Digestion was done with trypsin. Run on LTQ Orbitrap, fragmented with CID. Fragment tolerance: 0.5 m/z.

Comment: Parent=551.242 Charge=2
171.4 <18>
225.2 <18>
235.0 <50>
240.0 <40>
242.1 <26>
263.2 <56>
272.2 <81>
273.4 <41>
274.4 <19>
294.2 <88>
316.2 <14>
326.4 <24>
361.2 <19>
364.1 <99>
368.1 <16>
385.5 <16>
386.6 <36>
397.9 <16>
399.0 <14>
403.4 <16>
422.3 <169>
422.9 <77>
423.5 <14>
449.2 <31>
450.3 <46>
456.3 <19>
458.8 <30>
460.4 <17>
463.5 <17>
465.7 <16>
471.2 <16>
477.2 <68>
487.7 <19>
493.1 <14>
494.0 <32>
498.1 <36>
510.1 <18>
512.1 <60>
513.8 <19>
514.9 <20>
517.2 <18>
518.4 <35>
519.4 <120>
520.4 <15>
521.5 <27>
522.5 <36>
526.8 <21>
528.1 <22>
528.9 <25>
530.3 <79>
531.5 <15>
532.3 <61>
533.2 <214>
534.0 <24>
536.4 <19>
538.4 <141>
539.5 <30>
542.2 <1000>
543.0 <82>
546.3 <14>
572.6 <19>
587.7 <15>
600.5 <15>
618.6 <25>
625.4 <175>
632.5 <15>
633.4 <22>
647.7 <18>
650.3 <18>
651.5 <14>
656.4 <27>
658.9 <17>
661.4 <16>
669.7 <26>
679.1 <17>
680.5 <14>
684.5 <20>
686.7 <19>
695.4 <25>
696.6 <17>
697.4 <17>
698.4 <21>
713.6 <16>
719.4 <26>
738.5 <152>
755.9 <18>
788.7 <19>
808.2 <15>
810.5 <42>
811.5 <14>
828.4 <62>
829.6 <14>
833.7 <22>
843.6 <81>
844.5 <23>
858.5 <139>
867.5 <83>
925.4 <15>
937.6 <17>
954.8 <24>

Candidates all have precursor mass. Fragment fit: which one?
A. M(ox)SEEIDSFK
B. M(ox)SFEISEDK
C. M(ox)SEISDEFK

C fits best. Ion matches (b and y): 8 for A, 4 for B and 12 for C.

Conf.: 99%
Annotated peaks:
b2	235.0
y2	294.2
b3	364.1
a4	449.2
b4	477.2
y4	538.4
y4 M+1	539.5
precursor-18^2+	542.2
y5	625.4
y6	738.5
y7	867.5